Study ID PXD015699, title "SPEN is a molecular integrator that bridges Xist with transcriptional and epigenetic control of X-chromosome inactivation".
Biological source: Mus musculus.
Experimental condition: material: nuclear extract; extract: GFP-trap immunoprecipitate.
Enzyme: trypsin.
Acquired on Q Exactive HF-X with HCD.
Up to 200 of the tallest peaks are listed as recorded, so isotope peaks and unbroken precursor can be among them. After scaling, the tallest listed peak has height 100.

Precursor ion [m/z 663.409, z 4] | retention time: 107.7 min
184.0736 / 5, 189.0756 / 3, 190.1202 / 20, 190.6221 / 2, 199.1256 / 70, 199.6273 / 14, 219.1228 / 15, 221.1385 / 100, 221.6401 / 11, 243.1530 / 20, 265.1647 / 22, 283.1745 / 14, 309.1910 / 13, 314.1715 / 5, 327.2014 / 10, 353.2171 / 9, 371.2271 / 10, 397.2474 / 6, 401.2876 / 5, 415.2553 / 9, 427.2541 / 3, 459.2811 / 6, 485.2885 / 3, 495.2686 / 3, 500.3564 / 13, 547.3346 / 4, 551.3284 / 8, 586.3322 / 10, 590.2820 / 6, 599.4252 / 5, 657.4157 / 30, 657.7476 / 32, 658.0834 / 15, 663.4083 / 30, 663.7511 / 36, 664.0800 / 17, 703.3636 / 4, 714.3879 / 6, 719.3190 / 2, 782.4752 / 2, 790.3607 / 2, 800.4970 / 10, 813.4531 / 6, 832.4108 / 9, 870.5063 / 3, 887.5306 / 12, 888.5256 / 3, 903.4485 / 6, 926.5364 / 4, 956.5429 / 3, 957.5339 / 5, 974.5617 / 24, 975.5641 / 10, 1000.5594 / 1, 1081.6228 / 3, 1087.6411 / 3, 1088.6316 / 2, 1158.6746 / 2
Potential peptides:
- LASLNQILDPWVYLLLRKILLR, uncertain, 60%
Precursor neutral mass: 2649.607 Da
Matched peaks: 401.2876 -> y3+, 663.4083 -> precursor++++
Probably mixed in: FEAEILEAISSNSVVIIR [z=3] - 500.3564 -> y4+, 590.2820 -> b5+, 599.4252 -> y5+, 703.3636 -> b6+, 800.4970 -> y7+, 832.4108 -> b7+, 887.5306 -> y8+, 903.4485 -> b8+, 974.5617 -> y9+, 1087.6411 -> y10+